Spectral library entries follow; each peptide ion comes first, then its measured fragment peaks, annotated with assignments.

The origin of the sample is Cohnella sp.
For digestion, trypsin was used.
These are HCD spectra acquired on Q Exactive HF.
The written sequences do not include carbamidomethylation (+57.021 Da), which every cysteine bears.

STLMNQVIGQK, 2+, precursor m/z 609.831
peak(101.071, 1190) = immonium Q
peak(102.056, 1680)
peak(104.053, 595) = immonium M
peak(110.072, 2169)
peak(115.087, 7905)
peak(116.071, 654)
peak(120.081, 3687)
peak(126.092, 875)
peak(129.066, 529)
peak(129.103, 10000) = y1-H2O
peak(130.065, 721)
peak(130.087, 1713) = y1-NH3
peak(134.993, 616)
peak(136.076, 4080)
peak(141.066, 714)
peak(143.082, 6016)
peak(143.118, 6572)
peak(147.113, 2854) = y1
peak(157.134, 595)
peak(159.092, 1729)
peak(161.092, 1083) = a2
peak(169.097, 1083)
peak(169.133, 623)
peak(171.077, 732) = b2-H2O
peak(171.113, 4465)
peak(173.129, 1067)
peak(175.120, 2112)
peak(178.054, 741)
peak(185.129, 626)
peak(185.165, 737)
peak(186.124, 608)
peak(187.108, 1763)
peak(187.145, 536)
peak(189.087, 1469) = b2
peak(191.118, 539)
peak(197.129, 854)
peak(200.103, 2744)
peak(201.124, 1109)
peak(204.135, 3215)
peak(210.026, 740)
peak(211.144, 603)
peak(215.139, 1209)
peak(216.958, 567)
peak(217.137, 721)
peak(219.113, 663)
peak(243.135, 784)
peak(244.111, 1334)
peak(249.124, 751)
peak(249.160, 1298)
peak(252.109, 614)
peak(258.145, 728) = y2-NH3
peak(260.196, 602)
peak(276.170, 863)
peak(284.161, 2385) = b3-H2O
peak(285.193, 870)
peak(297.156, 997)
peak(300.155, 905)
peak(302.171, 739) = b3
peak(319.162, 805)
peak(332.193, 2047) = y3
peak(412.181, 1732)
peak(445.277, 1703) = y4
peak(488.321, 606)
peak(544.346, 731) = y5
peak(558.334, 533)
peak(592.306, 944)
peak(597.299, 930)
peak(600.313, 2102)
peak(600.811, 3516)
peak(603.345, 528)
peak(615.310, 6943)
peak(619.344, 1505)
peak(646.340, 815)
peak(665.318, 947)
peak(665.648, 640)
peak(672.401, 926) = y6
peak(702.324, 1158)
peak(708.674, 532)
peak(732.419, 636)
peak(743.407, 1201)
peak(776.352, 541)
peak(786.450, 3162) = y7
peak(808.401, 545)
peak(813.391, 1055)
peak(876.476, 1637)
peak(890.466, 878)
peak(895.911, 549)
peak(917.487, 3123) = y8
peak(923.437, 823)
peak(923.942, 1130)
peak(931.533, 623)
peak(996.982, 604)
peak(997.475, 1013)
peak(1019.514, 671)
peak(1030.574, 1096) = y9
peak(1032.567, 723)
peak(1047.534, 847)
peak(1062.001, 541)
peak(1103.463, 703)
peak(1166.575, 744)
Probability: 98%

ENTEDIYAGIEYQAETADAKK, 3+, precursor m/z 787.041
peak(101.072, 2031) = immonium Q
peak(102.055, 4098) = a1
peak(120.081, 1041)
peak(129.102, 5348) = y1-H2O
peak(130.087, 1484) = y1-NH3
peak(134.994, 3440)
peak(136.076, 9321) = immonium Y
peak(143.118, 1285) = internal GI-CO
peak(147.113, 3220) = y1
peak(171.113, 2008) = internal GI
peak(175.120, 1071)
peak(181.063, 1073)
peak(185.166, 1478)
peak(199.071, 2182)
peak(200.139, 981) = internal AK
peak(203.102, 1462) = internal TE-CO
peak(207.113, 1164)
peak(210.025, 1428)
peak(213.087, 1388) = internal TE-H2O
peak(216.099, 2332) = a2
peak(217.223, 3022)
peak(226.083, 5334) = b2-H2O
peak(227.065, 1135) = b2-NH3
peak(228.135, 1038)
peak(229.119, 1231) = internal DI
peak(231.099, 1723) = internal TE
peak(243.133, 985) = internal IE
peak(244.094, 4223) = b2
peak(275.206, 1099) = y2
peak(281.125, 1830)
peak(292.130, 3022) = internal YQ
peak(299.138, 1340)
peak(299.173, 986)
peak(300.156, 1336) = internal GIE
peak(303.534, 2236)
peak(309.118, 2014)
peak(327.131, 5946) = b3-H2O
peak(345.141, 1940) = b3
peak(346.125, 3644) = internal TED
peak(346.245, 2647) = y3
peak(358.161, 1016) = internal EDI
peak(377.219, 1720)
peak(392.185, 971) = internal DIY
peak(438.163, 3356)
peak(439.155, 1499)
peak(456.175, 1791) = b4-H2O
peak(461.271, 1171) = y4
peak(532.307, 1283) = y5
peak(534.257, 1366) = internal IEYQ
peak(536.164, 1206)
peak(545.256, 1071)
peak(553.188, 3508)
peak(554.177, 2721)
peak(562.786, 1469) = y10++
peak(571.202, 4481) = b5-H2O
peak(572.194, 1442) = b5-NH3
peak(622.265, 1037)
peak(627.299, 1389) = y11++
peak(633.353, 2626) = y6
peak(658.301, 1553)
peak(672.336, 1986)
peak(682.332, 1520)
peak(684.285, 1709) = b6-H2O
peak(685.277, 1315) = b6-NH3
peak(712.360, 4492) = y13++
peak(713.349, 1124)
peak(744.372, 1008)
peak(747.875, 4870) = y14++
peak(748.383, 5533) = y14++ 13C
peak(762.395, 2978) = y7
peak(763.373, 1462)
peak(769.393, 1852)
peak(777.862, 1618)
peak(778.384, 1344)
peak(778.854, 947)
peak(829.409, 10000) = y15++
peak(833.444, 6533) = y8
peak(885.949, 2713) = y16++
peak(898.389, 1462)
peak(905.941, 1024)
peak(926.439, 1190)
peak(943.464, 4622) = y17++
peak(961.495, 4758) = y9
peak(976.411, 1069)
peak(979.454, 976)
peak(993.429, 959) = b9
peak(998.975, 1102) = y18-H2O++
peak(1007.989, 1395) = y18++
peak(1030.463, 1328)
peak(1058.501, 1957) = y19++
peak(1059.018, 1781)
peak(1084.476, 1432)
peak(1124.563, 6647) = y10
peak(1253.606, 6228) = y11
peak(1255.594, 1595)
peak(1366.641, 1292)
peak(1423.692, 2853) = y13
peak(1494.722, 1267) = y14
peak(1657.797, 1571) = y15
peak(2324.985, 1081)
Probability: 99%

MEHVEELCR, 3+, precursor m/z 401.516
peak(102.056, 1820) = immonium E
peak(104.053, 1824) = immonium M
peak(110.072, 1382) = immonium H
peak(112.087, 405) = immonium R-NH3
peak(115.022, 352)
peak(116.071, 1829)
peak(120.081, 1018)
peak(126.055, 657)
peak(128.108, 964)
peak(129.103, 1405)
peak(130.087, 761)
peak(136.076, 813)
peak(142.124, 351)
peak(143.082, 411)
peak(147.113, 1236)
peak(158.093, 525) = y1-NH3
peak(160.044, 561)
peak(167.082, 331)
peak(169.134, 515)
peak(171.113, 694)
peak(173.129, 406)
peak(175.120, 3883) = y1
peak(178.054, 1488)
peak(183.114, 546)
peak(185.165, 628)
peak(187.145, 1164)
peak(190.098, 339)
peak(191.083, 317)
peak(197.129, 3395)
peak(199.181, 319)
peak(200.140, 318)
peak(201.124, 535)
peak(210.026, 416)
peak(211.109, 413)
peak(211.145, 511)
peak(212.041, 455)
peak(213.161, 441)
peak(215.139, 6913)
peak(217.559, 472)
peak(221.104, 415)
peak(225.124, 1227)
peak(225.996, 512)
peak(228.135, 1391)
peak(229.119, 647)
peak(239.139, 321)
peak(243.134, 1245)
peak(245.129, 424)
peak(249.099, 1049)
peak(262.151, 487)
peak(267.110, 985)
peak(274.188, 733)
peak(279.970, 1317)
peak(288.203, 341)
peak(295.873, 307)
peak(303.530, 563)
peak(305.182, 339)
peak(323.869, 733)
peak(323.909, 3630)
peak(330.688, 452)
peak(335.151, 1492) = y2
peak(340.908, 962)
peak(341.918, 494)
peak(350.146, 340)
peak(363.196, 1232)
peak(367.209, 372)
peak(375.238, 340)
peak(376.221, 938)
peak(381.250, 326)
peak(383.710, 825)
peak(384.237, 479)
peak(385.221, 562)
peak(392.717, 1214)
peak(398.151, 842) = b3
peak(432.260, 3624)
peak(448.233, 1084) = y3
peak(449.226, 378)
peak(471.731, 467) = y7++
peak(475.291, 935)
peak(515.330, 346)
peak(517.274, 419)
peak(518.298, 349)
peak(527.248, 590) = y8-H2O++
peak(536.254, 308) = y8++
peak(543.292, 1142)
peak(545.304, 612)
peak(557.347, 788)
peak(559.266, 500) = y4-H2O
peak(561.199, 311)
peak(561.300, 10000)
peak(561.402, 321)
peak(574.358, 1402)
peak(577.279, 870) = y4
peak(588.312, 3381)
peak(626.266, 343) = b5
peak(660.371, 758)
peak(688.404, 1779)
peak(689.359, 2104)
peak(699.352, 324)
peak(706.318, 948) = y5
peak(805.383, 985) = y6
Probability: 99%

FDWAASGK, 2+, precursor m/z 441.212
peak(102.055, 407)
peak(102.092, 183)
peak(103.055, 203)
peak(110.072, 502)
peak(120.081, 10000) = immonium F
peak(128.108, 177)
peak(129.102, 3396) = y1-H2O
peak(130.065, 229)
peak(130.086, 1146) = y1-NH3
peak(134.994, 287)
peak(136.076, 634)
peak(143.118, 277)
peak(147.113, 1598) = y1
peak(155.082, 219)
peak(159.077, 267) = internal AS
peak(159.092, 3621) = immonium W
peak(159.106, 198)
peak(166.050, 416)
peak(170.061, 229)
peak(171.113, 253)
peak(172.109, 183)
peak(173.129, 276)
peak(175.120, 831)
peak(183.077, 1296)
peak(185.166, 427)
peak(186.124, 232) = y2-H2O
peak(191.119, 643)
peak(199.181, 201)
peak(200.103, 1406)
peak(201.123, 232)
peak(204.134, 809) = y2
peak(213.161, 174)
peak(214.634, 288)
peak(216.748, 297)
peak(217.097, 1586)
peak(217.136, 205)
peak(227.176, 168)
peak(229.119, 264)
peak(231.113, 176)
peak(234.145, 740)
peak(235.108, 2656) = a2
peak(242.187, 357)
peak(249.124, 755)
peak(252.136, 180)
peak(258.124, 351) = internal WA
peak(259.107, 178)
peak(263.103, 1721) = b2
peak(273.100, 187)
peak(277.119, 1429)
peak(278.683, 311)
peak(291.111, 764)
peak(291.166, 1769) = y3
peak(301.651, 1050) = y6-NH3++
peak(302.115, 199) = internal DW
peak(303.513, 631)
peak(310.164, 237) = y6++
peak(329.160, 253) = internal WAA
peak(334.727, 313)
peak(335.223, 218)
peak(344.193, 287) = y4-H2O
peak(347.230, 260)
peak(355.731, 668)
peak(362.203, 2086) = y4
peak(363.825, 240)
peak(364.730, 230)
peak(373.151, 346) = internal DWA
peak(376.187, 709)
peak(384.758, 751)
peak(385.563, 197)
peak(386.181, 202)
peak(388.152, 418)
peak(403.899, 312)
peak(404.189, 220)
peak(411.235, 213)
peak(423.251, 726)
peak(428.262, 2886)
peak(432.195, 204)
peak(432.252, 733)
peak(433.241, 2595) = y5
peak(444.184, 197) = internal DWAA
peak(449.278, 508)
peak(460.314, 324)
peak(487.221, 296)
peak(499.268, 196)
peak(513.281, 639)
peak(517.282, 232)
peak(522.814, 2402)
peak(542.277, 215)
peak(556.355, 1331)
peak(573.400, 595)
peak(577.837, 211)
peak(578.331, 1168)
peak(601.311, 196) = y6-H2O
peak(619.319, 4375) = y6
peak(669.440, 1392)
peak(712.389, 168)
peak(716.335, 239) = y7-H2O
peak(734.345, 2668) = y7
peak(768.506, 816)
peak(897.548, 257)
Probability: 99%